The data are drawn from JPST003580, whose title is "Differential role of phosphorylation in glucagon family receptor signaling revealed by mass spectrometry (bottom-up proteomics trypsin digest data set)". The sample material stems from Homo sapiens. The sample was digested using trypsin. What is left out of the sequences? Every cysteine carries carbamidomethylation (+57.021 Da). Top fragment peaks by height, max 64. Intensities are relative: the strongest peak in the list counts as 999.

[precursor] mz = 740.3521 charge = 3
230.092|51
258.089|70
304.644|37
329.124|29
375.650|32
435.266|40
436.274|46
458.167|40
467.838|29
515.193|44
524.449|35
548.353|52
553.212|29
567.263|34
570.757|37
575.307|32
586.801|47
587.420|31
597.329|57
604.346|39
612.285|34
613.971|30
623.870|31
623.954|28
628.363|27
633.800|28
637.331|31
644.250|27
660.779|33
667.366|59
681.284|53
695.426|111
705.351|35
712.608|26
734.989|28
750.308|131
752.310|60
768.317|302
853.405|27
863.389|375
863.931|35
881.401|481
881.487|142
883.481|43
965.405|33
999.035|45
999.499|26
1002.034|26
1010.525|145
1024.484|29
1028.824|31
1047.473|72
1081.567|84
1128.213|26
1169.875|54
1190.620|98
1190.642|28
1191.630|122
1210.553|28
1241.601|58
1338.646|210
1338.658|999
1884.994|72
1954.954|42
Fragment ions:
m/z 435.266: y3+ +FLR
m/z 548.353: y4+ +I
m/z 695.426: y5+ +F
m/z 881.487: y7+ +GE
m/z 1010.525: y8+ +E
m/z 1081.567: y9+ +A
m/z 1241.601: y10+ +C
m/z 1338.646: y11+ +P
m/z 681.284: b6+
m/z 768.317: b7+ +S
m/z 881.401: b8+ +L
m/z 750.308: b7-H2O+
m/z 375.650: b7-H2O++
m/z 863.389: b8-H2O+
m/z 660.779: b12-H2O++
m/z 853.405: a8+
m/z 258.089: int PC
m/z 458.167: int PCAE
m/z 515.193: int PCAEG
Putative peptide: HDELADSLPCAEGEFIFLR
Confidence in the match: very high, 99%
Modifications: only the fixed ones; Explained intensity: 47%; Backbone bonds with an ion: 10 of 18; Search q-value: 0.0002; Species: Homo sapiens; Measured neutral mass: 2218.034 Da